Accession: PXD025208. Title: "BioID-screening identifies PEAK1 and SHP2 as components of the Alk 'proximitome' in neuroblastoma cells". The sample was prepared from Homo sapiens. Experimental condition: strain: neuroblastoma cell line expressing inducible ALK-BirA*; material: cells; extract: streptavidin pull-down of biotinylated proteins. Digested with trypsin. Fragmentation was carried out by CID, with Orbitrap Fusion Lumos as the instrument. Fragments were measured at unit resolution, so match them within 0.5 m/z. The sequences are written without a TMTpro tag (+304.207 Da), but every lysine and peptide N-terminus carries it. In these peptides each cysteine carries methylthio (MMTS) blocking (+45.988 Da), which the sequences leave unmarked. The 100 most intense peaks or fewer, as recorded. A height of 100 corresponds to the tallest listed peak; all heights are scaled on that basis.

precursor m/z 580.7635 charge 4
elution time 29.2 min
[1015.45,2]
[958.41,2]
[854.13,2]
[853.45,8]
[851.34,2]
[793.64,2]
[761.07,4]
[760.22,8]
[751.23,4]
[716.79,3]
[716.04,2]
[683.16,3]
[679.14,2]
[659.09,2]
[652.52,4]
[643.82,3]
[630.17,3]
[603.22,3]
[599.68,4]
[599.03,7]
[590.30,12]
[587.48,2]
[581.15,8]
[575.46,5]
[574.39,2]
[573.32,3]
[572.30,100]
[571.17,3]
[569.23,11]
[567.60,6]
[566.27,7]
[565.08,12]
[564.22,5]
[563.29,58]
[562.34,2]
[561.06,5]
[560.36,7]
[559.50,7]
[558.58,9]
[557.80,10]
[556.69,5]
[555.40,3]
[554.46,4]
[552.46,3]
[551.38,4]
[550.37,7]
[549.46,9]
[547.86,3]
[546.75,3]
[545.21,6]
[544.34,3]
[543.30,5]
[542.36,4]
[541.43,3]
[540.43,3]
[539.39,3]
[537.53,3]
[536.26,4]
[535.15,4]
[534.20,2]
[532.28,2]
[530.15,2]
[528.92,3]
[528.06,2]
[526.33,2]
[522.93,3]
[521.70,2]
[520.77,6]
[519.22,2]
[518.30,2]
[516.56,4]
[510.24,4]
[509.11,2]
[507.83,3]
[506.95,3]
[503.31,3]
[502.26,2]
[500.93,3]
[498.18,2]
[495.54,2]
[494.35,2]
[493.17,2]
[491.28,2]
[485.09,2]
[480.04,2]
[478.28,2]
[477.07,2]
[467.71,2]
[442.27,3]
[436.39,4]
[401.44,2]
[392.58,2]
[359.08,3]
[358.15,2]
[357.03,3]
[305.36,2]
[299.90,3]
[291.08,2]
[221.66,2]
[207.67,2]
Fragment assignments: 543.30 [y5], 760.22 [y14++], 569.23 [y15+++], 442.27 [b1], 563.29 [y15-H2O+++ or y15-NH3+++]
Candidate: HSSWSEGEEHGYSSGHSR, 95%
Modified residues: only the fixed ones; Elemental formula: C91[13C]7H139N29[15N]2O35; Calculated mass: 2319.0225 Da; Error: +1.0 ppm; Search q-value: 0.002; Taxon: Homo sapiens; Precursor neutral mass: 2319.025 Da; Stretches of unproven order: S5-S13, S14-R18